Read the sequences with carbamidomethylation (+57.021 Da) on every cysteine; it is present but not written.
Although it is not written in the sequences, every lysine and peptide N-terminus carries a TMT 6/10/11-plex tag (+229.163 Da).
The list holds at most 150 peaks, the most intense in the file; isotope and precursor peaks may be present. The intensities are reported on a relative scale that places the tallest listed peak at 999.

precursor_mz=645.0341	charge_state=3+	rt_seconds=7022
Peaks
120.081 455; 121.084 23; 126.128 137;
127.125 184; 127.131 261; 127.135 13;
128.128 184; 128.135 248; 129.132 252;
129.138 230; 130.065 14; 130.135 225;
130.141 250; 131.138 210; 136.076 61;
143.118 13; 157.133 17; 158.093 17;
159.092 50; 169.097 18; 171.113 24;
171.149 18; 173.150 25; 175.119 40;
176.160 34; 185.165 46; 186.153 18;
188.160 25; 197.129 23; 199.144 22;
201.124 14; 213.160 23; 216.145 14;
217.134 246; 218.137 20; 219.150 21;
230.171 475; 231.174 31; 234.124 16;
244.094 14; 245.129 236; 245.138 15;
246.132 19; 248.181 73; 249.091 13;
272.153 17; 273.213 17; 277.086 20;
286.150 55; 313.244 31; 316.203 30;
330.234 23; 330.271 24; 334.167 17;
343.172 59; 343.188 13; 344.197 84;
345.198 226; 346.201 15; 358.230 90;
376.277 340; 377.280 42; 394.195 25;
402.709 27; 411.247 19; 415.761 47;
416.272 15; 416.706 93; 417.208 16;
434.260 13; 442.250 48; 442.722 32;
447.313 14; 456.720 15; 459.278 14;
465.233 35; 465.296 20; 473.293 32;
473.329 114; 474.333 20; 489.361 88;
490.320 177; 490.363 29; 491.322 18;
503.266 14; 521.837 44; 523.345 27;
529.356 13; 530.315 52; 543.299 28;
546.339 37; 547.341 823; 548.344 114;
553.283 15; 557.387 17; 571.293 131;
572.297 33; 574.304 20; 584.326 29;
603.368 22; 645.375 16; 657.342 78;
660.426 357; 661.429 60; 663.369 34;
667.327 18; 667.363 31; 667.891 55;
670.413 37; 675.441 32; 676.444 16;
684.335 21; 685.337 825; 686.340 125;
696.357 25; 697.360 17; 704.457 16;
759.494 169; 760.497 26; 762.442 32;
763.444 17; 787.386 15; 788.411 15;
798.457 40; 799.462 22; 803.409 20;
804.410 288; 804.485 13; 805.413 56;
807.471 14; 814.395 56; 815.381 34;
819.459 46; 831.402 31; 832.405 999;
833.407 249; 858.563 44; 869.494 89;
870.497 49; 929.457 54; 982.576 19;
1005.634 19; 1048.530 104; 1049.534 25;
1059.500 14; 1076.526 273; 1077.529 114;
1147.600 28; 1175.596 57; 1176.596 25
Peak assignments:
mz,ion
376.28,y1 +K
489.36,y2 +L
675.44,y3 +W
804.49,y4 +E
358.23,b1 +Q
584.33,b3 +PE
798.46,b5 +TL
869.49,b6 +A
982.58,b7 +I
667.36,b4-H2O
330.23,a1
159.09,Imm-W
230.17,tag ion
126.13,reporter
127.13,reporter
127.13,reporter
127.14,reporter
128.13,reporter
128.14,reporter
129.13,reporter
129.14,reporter
130.14,reporter
130.14,reporter
131.14,reporter
231.17,tag ion 13C
377.28,y1 13C
490.36,y2 13C
676.44,y3 13C
799.46,b5 13C
870.50,b6 13C
Match: QPETLAIM[Oxidation]EWLK (probable)
Mods: oxidation on M8; Precursor error: +0.4 ppm; From protein: Carboxypeptidase M (Cpm, Q80V42); Residues: 168-179; Organism: Mus musculus; Stretches of unproven order: P2-E3, T4-L5
Probable second peptide in the scan: DPENFPFVVLGNK, 3+, precursor 645.37. Ions: b2 442.25, y2 490.32, y3 547.34, b3 571.29, y4 660.43, b4 685.34, y5 759.49, b5 832.41, y6 858.56, b6 929.46, y7 1005.63, b7 1076.53, b8 1175.60

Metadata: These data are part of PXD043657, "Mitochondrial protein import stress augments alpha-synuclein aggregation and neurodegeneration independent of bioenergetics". Species of origin: Mus musculus. Sample conditions: material: spinal cord, Triton X-100 insoluble fraction; extract: 0.5% Triton X-100 insoluble fraction. Proteins were proteolysed with trypsin. Acquired on Orbitrap Fusion Lumos.